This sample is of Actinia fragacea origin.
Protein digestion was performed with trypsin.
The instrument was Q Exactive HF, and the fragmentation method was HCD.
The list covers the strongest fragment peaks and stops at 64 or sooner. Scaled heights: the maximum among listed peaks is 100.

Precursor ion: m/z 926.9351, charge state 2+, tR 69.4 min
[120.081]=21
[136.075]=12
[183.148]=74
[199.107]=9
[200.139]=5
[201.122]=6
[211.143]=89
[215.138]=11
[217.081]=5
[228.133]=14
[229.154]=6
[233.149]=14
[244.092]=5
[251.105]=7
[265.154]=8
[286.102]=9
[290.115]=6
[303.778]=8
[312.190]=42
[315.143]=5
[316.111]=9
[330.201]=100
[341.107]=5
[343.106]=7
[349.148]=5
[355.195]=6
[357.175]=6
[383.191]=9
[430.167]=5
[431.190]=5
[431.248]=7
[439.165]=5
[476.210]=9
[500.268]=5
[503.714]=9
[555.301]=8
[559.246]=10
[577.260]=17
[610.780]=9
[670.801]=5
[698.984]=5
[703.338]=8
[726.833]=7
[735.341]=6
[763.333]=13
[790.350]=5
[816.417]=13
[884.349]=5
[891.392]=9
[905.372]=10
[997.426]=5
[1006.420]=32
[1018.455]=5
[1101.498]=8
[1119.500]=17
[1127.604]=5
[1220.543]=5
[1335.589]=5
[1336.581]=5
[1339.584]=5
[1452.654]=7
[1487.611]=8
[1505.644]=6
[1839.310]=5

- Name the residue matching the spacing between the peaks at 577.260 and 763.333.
  Gap 186.073: tryptophan (W), residue mass 186.079.

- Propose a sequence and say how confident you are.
  TPSYQWQDITDSTPLT
Conf.: firm, 99%
Also possible: none close

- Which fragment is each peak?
  m/z 330.201: y3
m/z 211.143: int(PL)
m/z 183.148: int(PL-CO)
m/z 312.190: y3-H2O
m/z 1006.420: b8
m/z 1119.500: b9
m/z 577.260: b5
m/z 233.149: y2
m/z 763.333: b6
m/z 136.075: imm Y
m/z 215.138: y2-H2O
m/z 559.246: b5-H2O
m/z 476.210: int(PSYQ)
m/z 891.392: b7
m/z 199.107: b2
m/z 1101.498: b9-H2O
m/z 431.248: y4
m/z 1505.644: b13-H2O
m/z 357.175: int(QDI)
m/z 735.341: a6
m/z 217.081: int(TD)
m/z 1220.543: b10
m/z 1336.581: b11 M+1
m/z 790.350: int(PSYQWQ)
m/z 431.190: b4-H2O
m/z 244.092: int(QD)
m/z 500.268: y5-H2O
m/z 1335.589: b11
m/z 315.143: int(QW)
m/z 430.167: int(WQD)

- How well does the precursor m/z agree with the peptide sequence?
  Calculated m/z: 926.9336; error: +1.6 ppm.

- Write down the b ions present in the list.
  b2, b5, b6, b7, b8, b9, b10 and b11.

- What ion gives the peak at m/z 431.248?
  mz=431.248; ion=y4; description=the last 4 residues (TPLT), charge 1+

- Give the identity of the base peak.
  The annotation at m/z 330.201 is y3, which stands for the last 3 residues (PLT), charge 1+.